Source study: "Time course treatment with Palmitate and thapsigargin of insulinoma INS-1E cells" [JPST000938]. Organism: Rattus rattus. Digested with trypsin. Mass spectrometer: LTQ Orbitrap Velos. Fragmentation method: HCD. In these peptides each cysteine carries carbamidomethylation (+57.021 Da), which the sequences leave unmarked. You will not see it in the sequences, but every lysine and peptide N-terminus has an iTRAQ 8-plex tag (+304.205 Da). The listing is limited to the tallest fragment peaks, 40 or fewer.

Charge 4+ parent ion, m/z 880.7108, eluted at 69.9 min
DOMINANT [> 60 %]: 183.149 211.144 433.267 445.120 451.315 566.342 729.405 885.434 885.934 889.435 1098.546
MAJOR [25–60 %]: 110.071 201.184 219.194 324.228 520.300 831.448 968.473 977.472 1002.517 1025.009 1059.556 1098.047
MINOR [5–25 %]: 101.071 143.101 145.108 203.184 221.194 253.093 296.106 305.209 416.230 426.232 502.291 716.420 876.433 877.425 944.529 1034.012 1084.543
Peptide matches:
#1 QSPVDIDTGTAQHDPSLQPLLICYDK | 99%
Modifications: only the fixed ones
Chemical formula: C140[13C]14H247N39[15N]2O50S
Precursor mass error: -1.0 ppm
Explained intensity: 79%
Bonds covered: 15 of 25
Neutral mass: 3518.814 Da
Order taken from the database: P3-V4, T8-D14, P15-S16, P19-L21
Fragment matches: y1 = 451.315; y4 = 889.435; b14++ isotope = 885.934; internal PL-CO = 183.149; b18++ isotope = 1098.546; internal PL = 211.144; y2 = 566.342; b14++ = 885.434; y3 = 729.405; b1 = 433.267; b5 = 831.448; b18++ = 1098.047; b2 = 520.300; y5 = 1002.517; internal PLL = 324.228; b7 = 1059.556; Imm-H = 110.071; b16++ = 977.472; b17-H2O++ = 1025.009; b6 = 944.529; internal PSLQ = 426.232; cleaved tag = 305.209; b17++ = 1034.012; Imm-Q = 101.071; b2-H2O = 502.291; b4 = 716.420; internal HD = 253.093